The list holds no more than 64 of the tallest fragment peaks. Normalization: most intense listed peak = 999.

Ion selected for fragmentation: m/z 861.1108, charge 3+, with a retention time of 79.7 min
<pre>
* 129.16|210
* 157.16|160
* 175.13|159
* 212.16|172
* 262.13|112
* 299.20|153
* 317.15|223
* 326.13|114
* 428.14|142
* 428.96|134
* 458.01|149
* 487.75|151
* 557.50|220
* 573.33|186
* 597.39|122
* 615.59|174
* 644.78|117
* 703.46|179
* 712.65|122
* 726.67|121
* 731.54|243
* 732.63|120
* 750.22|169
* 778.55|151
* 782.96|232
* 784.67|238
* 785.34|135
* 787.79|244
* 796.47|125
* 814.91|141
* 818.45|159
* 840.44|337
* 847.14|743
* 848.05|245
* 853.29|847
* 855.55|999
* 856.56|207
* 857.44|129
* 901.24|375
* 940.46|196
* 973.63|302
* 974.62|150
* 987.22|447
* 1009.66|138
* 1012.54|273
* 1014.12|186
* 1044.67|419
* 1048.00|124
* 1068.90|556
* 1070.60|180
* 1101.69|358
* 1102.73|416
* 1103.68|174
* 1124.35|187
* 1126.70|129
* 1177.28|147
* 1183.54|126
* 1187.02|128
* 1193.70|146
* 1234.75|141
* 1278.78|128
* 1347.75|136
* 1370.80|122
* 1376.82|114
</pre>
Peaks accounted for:
| m/z | ion |
|---|---|
| 157.16 | y1-H2O |
| 175.13 | y1 |
| 212.16 | b2-H2O |
| 299.20 | b3-H2O |
| 317.15 | b3 |
| 428.14 | b4-H2O |
| 573.33 | y5 |
| 615.59 | y12(2+) |
| 731.54 | y7 |
| 732.63 | y7 isotope |
| 787.79 | y16(2+) |
| 855.55 | precursor-H2O(3+) |
| 901.24 | y18(2+) |
| 973.63 | y9 |
| 974.62 | y9 isotope |
| 987.22 | y20(2+) |
| 1044.67 | y10 |
| 1068.90 | y21(2+) |
| 1101.69 | y11 |
Candidate: [+43.0058]-SVSEYGDKVSAADKGAIESAITALR
Confidence: probable, 85%
Molecular formula: C109H181N31O41; Theoretical neutral mass: 2580.3031 Da; Error: +2.9 ppm; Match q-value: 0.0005; Source protein: Chaperone protein DnaK (dnaK, A9W6R7); Position in protein: 544-568; Species: Methylorubrum extorquens; Residues whose order the peaks leave open: S1-S3, G6-D7, K8-V9, S10-D13, I17-E18, S19-A20, I21-L24

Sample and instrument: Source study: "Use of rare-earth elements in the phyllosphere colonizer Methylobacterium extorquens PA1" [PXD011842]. The origin of the sample is Methylorubrum extorquens PA1. Conditions of this sample: strain: PA1; material: bacterial cells. Protease for the digest: trypsin. The measurements used Orbitrap Fusion as the mass spectrometer and HCD for fragmentation. Fragment masses are of low resolution, good to about 0.5 m/z.